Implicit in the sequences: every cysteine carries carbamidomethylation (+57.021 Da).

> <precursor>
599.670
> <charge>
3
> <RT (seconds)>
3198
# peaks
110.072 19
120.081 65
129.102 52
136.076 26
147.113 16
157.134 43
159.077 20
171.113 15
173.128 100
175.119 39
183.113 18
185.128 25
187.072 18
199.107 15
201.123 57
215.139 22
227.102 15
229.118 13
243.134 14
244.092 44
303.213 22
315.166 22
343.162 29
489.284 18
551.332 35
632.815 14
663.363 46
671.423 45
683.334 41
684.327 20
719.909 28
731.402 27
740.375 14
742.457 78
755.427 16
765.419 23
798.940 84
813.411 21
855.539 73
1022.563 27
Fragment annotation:
120.08 immonium F
136.08 immonium Y
157.13 internal-AL-CO
159.08 internal-SA
171.11 internal-LG
173.13 a2+
175.12 y1+
183.11 b2-H2O+
185.13 internal-AL
187.07 internal-EG
201.12 b2+
215.14 internal-LE-CO
243.13 internal-LE
303.21 y2+
315.17 internal-GEK
489.28 y4+
663.36 y11++
719.91 y12++
731.40 y6+
755.43 y13++
798.94 y14++
1022.56 y8+
Best hit: SLSALGFVYKLEGEKR
Probability: 0.99
Other candidates: nothing close
Elemental formula: C82H133N21O24
Matched intensity: 57%
Backbone bonds with an ion: 9 of 15
Protein's organism: Homo sapiens
Order taken from the database: S1-L2, G6-V8, Y9-K10, L11-E12, G13-E14

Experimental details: Species: Homo sapiens. Fragmentation method: HCD.